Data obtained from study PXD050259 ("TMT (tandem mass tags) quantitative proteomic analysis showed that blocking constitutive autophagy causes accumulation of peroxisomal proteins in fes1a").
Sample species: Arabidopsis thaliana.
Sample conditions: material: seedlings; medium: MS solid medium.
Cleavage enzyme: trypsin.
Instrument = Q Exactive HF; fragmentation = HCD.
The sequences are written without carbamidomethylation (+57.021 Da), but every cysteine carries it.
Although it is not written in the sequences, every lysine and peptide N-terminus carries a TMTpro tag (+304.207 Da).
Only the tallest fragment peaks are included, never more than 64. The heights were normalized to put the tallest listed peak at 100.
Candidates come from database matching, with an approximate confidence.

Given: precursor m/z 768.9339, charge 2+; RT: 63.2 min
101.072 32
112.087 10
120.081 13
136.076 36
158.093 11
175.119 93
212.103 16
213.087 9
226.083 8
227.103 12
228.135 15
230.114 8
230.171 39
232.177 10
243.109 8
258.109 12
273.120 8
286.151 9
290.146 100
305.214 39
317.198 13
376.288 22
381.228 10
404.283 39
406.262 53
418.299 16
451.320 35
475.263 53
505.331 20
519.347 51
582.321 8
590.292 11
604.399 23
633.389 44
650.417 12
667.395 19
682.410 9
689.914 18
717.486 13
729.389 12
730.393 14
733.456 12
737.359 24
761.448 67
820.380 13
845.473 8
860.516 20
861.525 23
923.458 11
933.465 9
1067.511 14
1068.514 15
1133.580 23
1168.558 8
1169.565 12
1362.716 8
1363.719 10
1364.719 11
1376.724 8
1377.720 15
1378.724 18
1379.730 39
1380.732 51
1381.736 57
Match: VTVISGLTGDDR - 0.99
Error: +3.4 ppm; Explained intensity: 29%; Observed mass: 1535.853 Da; Stretches of unproven order: S5-D10
Matched peaks: 112.087 = imm. R-17, 158.093 = y1-17, 175.119 = y1, 273.120 = y2-17, 290.146 = y2, 305.214 = intact tag, 376.288 = a1, 404.283 = b1, 505.331 = b2, 604.399 = b3, 717.486 = b4, 820.380 = y8, 933.465 = y9, 1133.580 = y11